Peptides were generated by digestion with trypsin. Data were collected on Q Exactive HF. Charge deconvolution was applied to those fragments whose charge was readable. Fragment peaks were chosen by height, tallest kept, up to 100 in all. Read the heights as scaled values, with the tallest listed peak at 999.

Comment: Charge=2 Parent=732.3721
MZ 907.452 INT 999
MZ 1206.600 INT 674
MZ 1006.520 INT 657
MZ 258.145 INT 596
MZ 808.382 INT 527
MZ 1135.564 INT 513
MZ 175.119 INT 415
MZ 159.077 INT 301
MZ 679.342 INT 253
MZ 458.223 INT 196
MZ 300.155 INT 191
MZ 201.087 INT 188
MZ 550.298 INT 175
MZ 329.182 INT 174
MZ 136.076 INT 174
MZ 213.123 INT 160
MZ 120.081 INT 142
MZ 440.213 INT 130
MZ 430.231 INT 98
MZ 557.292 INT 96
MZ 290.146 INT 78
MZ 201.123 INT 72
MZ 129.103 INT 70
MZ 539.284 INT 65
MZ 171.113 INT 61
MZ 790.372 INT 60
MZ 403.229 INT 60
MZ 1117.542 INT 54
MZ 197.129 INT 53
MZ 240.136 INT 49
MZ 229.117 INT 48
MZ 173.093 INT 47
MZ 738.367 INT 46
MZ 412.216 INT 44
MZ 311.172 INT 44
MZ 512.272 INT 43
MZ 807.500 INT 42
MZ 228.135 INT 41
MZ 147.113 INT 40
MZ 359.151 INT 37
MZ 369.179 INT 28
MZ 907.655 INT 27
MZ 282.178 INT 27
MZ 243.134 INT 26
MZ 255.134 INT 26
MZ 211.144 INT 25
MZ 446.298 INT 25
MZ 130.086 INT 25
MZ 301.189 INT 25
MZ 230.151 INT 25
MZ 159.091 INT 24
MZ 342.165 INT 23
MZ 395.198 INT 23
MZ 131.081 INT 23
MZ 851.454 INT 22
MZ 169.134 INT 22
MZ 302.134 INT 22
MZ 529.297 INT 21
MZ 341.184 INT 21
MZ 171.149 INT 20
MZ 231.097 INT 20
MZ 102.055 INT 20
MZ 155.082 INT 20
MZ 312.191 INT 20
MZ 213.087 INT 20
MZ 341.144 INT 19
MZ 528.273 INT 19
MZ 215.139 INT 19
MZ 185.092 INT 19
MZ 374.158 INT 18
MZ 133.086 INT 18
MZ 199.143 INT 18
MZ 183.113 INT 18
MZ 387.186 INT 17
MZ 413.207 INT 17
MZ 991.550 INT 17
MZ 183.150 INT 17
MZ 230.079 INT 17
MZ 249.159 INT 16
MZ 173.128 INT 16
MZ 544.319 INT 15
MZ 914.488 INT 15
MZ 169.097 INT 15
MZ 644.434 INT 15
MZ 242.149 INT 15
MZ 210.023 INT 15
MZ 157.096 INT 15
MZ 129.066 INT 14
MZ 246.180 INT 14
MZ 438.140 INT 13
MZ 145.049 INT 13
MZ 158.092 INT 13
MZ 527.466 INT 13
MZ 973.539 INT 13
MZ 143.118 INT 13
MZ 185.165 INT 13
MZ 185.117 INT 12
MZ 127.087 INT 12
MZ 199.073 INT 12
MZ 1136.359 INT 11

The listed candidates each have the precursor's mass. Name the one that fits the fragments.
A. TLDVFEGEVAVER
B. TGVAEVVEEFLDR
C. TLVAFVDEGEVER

It's B: TGVAEVVEEFLDR. Matching the b and y ions to the spectrum gives 3 for A, 15 for B and 3 for C.

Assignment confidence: confident, 99%
Ions assigned: 907.452 = y7, 1206.600 = y10, 1006.520 = y8, 258.145 = b3, 808.382 = y6, 1135.564 = y9, 175.119 = y1, 159.077 = b2, 679.342 = y5, 458.223 = b5, 300.155 = int VAE, 201.087 = int AE, 550.298 = y4, 329.182 = b4, 120.081 = imm(F), 440.213 = b5-H2O, 430.231 = a5, 557.292 = b6, 290.146 = y2, 201.123 = int EV-CO, 129.103 = int GV-CO, 539.284 = b6-H2O, 171.113 = int VA, 790.372 = y6-H2O, 403.229 = y3, 240.136 = b3-H2O, 229.117 = int EV, 173.093 = int AE-CO, 311.172 = b4-H2O, 228.135 = int GVA, 301.189 = a4, 230.151 = a3, 131.081 = a2, 529.297 = a6, 171.149 = int VV-CO, 102.055 = imm(E), 199.143 = int VV, 157.096 = int GV, 158.092 = y1-NH3, 143.118 = int VA-CO